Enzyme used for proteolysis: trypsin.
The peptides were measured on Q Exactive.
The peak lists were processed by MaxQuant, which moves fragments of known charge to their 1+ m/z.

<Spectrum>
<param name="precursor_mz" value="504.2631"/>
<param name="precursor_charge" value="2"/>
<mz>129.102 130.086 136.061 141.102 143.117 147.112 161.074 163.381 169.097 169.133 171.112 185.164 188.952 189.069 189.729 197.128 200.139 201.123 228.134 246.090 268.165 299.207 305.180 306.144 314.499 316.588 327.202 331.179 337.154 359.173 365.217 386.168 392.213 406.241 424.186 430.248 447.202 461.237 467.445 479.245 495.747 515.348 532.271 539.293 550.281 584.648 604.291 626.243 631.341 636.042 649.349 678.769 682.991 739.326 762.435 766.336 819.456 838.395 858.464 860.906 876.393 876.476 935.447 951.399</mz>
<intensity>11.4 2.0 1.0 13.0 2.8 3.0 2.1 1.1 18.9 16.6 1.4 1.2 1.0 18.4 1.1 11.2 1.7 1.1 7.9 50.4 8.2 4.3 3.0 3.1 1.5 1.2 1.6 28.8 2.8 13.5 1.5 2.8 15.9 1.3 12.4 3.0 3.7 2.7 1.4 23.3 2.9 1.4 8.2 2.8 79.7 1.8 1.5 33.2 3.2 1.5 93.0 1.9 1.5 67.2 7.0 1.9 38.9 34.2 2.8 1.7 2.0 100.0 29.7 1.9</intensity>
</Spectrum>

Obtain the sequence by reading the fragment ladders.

The precursor, m/z 504.2631 with charge state 2+, has neutral mass 1006.512 Da.

y ions, from the C-terminus, starting at water plus a proton (19.018):
y1 147.112: +128.094 = K
y3 305.180: +158.068 = a gap that may be A + S, or G + T (this step gives no order)
y4 392.213: +87.033 = S
y5 479.245: +87.032 = S
y6 550.281: +71.036 = A
y7 649.349: +99.068 = V
y8 762.435: +113.086 = L/I
y9 819.456: +57.021 = G
y10 876.476: +57.020 = G
Going from the last y ion to the whole peptide (MH+): 131.04 = M

The b series goes from the N-terminus, and its starting value is a proton (1.007):
b2 189.069: +188.062 = a gap that may be G + M, or S + T (this step gives no order)
b3 246.090: +57.021 = G
b4 359.173: +113.083 = L/I

Partial sequence: MGGLVASS[158.068]K. Read L as L or I.

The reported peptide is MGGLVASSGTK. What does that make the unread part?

158.068 Da is GT, whose residues add up to 158.069.
Its calculated mass is 1006.512 Da, and the precursor gives 1006.512.

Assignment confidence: near certain, 99%
Marked peaks: 129.102 = y1-H2O | 130.086 = y1-NH3 | 143.117 = GL-CO internal | 147.112 = y1 | 161.074 = a2 | 171.112 = GL internal | 189.069 = b2 | 228.134 = GGL internal | 246.090 = b3 | 305.180 = y3 | 327.202 = GGLV internal | 331.179 = a4 | 359.173 = b4 | 392.213 = y4 | 461.237 = y5-H2O | 479.245 = y5 | 495.747 = parent-NH3++ | 532.271 = y6-H2O | 550.281 = y6 | 631.341 = y7-H2O | 649.349 = y7 | 762.435 = y8 | 819.456 = y9 | 858.464 = y10-H2O | 876.476 = y10